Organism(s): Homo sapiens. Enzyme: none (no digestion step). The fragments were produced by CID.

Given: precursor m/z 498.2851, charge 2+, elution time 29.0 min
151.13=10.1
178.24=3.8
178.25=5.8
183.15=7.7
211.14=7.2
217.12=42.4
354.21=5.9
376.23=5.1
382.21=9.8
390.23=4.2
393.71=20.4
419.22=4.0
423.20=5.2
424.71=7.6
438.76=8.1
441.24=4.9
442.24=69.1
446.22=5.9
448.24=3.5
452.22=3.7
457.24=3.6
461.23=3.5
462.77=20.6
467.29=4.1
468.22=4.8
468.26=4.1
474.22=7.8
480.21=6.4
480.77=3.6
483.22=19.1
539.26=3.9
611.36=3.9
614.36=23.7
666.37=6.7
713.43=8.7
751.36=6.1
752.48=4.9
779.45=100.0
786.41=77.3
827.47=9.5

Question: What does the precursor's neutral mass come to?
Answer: It comes to 994.556 Da, via (m/z − 1.00728) × 2.

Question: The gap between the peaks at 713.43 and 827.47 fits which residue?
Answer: The distance between the peaks is 114.04, which fits the residue mass of asparagine (N), 114.04.

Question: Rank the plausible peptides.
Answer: APNVQRIPT
Assignment confidence: near certain, 99%

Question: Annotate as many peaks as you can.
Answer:
ion	m/z
int(IP-CO)	183.15
int(IP)	211.14
y2	217.12
a4	354.21
b4	382.21
b7²⁺	390.23
b8²⁺	438.76
y8²⁺	462.77
y5	614.36
b6	666.37
y6	713.43
b7	779.45
y7	827.47

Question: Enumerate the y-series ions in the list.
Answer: y2, y5, y6, y7 and y8.

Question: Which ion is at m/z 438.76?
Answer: The ion b8²⁺ accounts for m/z 438.76: the first 8 residues (APNVQRIP), charge 2+.